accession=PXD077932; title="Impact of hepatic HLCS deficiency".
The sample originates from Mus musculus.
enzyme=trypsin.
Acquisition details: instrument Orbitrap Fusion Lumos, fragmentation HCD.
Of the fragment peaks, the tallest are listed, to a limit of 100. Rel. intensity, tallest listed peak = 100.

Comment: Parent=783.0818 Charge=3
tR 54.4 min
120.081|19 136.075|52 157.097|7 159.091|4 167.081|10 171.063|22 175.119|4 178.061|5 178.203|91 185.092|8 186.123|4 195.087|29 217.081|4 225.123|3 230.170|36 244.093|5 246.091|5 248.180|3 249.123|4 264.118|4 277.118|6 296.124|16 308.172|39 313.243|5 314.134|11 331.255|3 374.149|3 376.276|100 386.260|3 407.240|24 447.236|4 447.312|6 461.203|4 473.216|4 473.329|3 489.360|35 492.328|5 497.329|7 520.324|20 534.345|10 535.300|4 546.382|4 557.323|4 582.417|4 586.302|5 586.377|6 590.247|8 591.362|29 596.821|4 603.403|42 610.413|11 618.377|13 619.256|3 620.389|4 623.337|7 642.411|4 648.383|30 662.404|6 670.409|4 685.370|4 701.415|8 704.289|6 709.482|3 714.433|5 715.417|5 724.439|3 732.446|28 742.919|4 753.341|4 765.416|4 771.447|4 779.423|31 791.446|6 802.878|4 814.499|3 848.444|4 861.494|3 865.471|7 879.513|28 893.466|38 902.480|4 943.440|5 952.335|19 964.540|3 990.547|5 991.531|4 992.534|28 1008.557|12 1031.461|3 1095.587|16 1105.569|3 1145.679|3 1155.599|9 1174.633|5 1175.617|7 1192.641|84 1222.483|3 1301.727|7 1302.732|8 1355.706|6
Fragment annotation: {"376.276": "y1 +K(tmt)", "489.360": "y2 +I", "603.403": "y3 +N", "732.446": "y4 +E", "879.513": "y5 +F", "1008.557": "y6 +E", "1095.587": "y7 +S", "1192.641": "y8 +P", "596.821": "y8 2+", "1355.706": "y9 +Y", "195.087": "b2 +GH", "308.172": "b3 +I", "407.240": "b4 +V", "520.324": "b5 +L", "591.362": "b6 +A", "648.383": "b7 +G", "779.423": "b8 +M", "893.466": "b9 +N", "447.236": "b9 2+", "992.534": "b10 +V", "1155.599": "b11 +Y", "586.377": "y3-NH3", "714.433": "y4-H2O", "715.417": "y4-NH3", "990.547": "y6-H2O", "991.531": "y6-NH3", "1174.633": "y8-H2O", "1175.617": "y8-NH3", "492.328": "a5", "620.389": "a7", "865.471": "a9", "964.540": "a10", "157.097": "int PS-CO", "167.081": "int PS-H2O", "185.092": "int PS", "217.081": "int SE", "244.093": "int EN", "246.091": "int MN", "249.123": "int EF-CO", "277.118": "int EF", "296.124": "int PSE-H2O", "314.134": "int PSE", "374.149": "int AGMN", "461.203": "int PSEF", "590.247": "int PSEFE", "704.289": "int PSEFEN", "120.081": "F immonium", "136.075": "Y immonium", "230.170": "tag ion"}
Matches:
#1 GHIVLAGMNVYPSEFENIK(tmt) (0.99)
Mods: a TMT 6/10/11-plex tag on K19 | Chemical formula: C104[13C]4H168N25[15N]O30S | Theoretical neutral mass: 2346.2245 Da | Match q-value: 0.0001 | From protein: Protein disulfide-isomerase A5 (Pdia5, Q921X9) | Position in protein: 199-217 | Protein's organism: Mus musculus